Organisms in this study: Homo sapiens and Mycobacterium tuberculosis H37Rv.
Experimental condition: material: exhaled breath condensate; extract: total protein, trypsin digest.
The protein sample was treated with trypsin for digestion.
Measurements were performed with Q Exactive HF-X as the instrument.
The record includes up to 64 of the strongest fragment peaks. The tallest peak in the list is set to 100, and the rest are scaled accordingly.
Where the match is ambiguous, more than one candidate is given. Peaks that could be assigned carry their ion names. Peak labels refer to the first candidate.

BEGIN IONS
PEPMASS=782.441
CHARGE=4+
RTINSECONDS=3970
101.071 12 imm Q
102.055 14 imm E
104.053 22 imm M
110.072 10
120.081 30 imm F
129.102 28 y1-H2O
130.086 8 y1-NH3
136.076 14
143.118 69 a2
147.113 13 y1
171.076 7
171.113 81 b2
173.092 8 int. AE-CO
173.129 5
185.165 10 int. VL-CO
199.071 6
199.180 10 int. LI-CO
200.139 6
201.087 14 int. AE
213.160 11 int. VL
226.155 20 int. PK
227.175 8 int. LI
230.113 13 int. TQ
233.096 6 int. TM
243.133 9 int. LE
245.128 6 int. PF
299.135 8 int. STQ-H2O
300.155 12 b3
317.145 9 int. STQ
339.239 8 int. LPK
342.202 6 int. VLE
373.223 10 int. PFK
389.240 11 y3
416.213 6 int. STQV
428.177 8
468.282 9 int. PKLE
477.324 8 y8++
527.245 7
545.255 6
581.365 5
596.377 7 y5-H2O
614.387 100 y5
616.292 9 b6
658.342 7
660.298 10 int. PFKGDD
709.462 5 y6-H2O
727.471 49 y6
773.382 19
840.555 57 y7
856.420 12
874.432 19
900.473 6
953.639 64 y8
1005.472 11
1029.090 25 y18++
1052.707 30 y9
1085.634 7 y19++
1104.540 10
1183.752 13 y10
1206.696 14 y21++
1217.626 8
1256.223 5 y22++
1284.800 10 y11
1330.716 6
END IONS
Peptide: VAESTQVLELPFKGDDITMVLILPKLEK [99%]
Elemental formula: C143H240N32O43S
Backbone bonds with an ion: 15 of 27
Source protein: Antithrombin-III (SERPINC1, P41361)
Order not shown by the fragments: V1-A2, S4-Q6, L8-E9, P11-I17, P24-K25, L26-E27